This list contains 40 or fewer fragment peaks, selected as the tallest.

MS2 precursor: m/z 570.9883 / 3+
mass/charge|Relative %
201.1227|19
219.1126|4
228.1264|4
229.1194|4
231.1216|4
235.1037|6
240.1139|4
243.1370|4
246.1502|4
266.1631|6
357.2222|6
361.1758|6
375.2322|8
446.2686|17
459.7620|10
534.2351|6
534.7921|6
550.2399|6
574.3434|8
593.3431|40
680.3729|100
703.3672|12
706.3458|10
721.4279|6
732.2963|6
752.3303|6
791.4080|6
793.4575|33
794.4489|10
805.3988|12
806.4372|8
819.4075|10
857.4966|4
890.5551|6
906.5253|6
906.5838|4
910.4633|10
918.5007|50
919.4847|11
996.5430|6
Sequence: KHPEVDVLISFASLR
Est. probability: 99%
Lower-ranked matches: none in contention
Elemental formula: C78H127N21O22
Precursor error: -2.0 ppm
Cleavages seen: 8 of 14
Observed mass: 1709.943 Da
Order not fixed by the main ion series: K1-H2, P3-D6, S13-R15
Fragment matches: 201.1227 int IS, 219.1126 int FA, 229.1194 int EV, 266.1631 b2, 357.2222 y3-H2O, 375.2322 y3, 446.2686 y4, 459.7620 b8^2+, 593.3431 y5, 680.3729 y6, 703.3672 b13-H2O^2+, 706.3458 b6, 793.4575 y7, 906.5253 y8, 918.5007 b8

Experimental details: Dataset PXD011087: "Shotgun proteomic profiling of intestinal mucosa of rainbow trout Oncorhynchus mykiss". Species of origin: Oncorhynchus mykiss. Conditions of this sample: material: posterior intestinal mucosa; treatment: Yersinia ruckeri biotype 2 (A7959-11) bath exposure; time: 3 days post exposure; extract: FASP tryptic digest. The proteins had been digested by trypsin. Instrument of acquisition: TripleTOF 5600.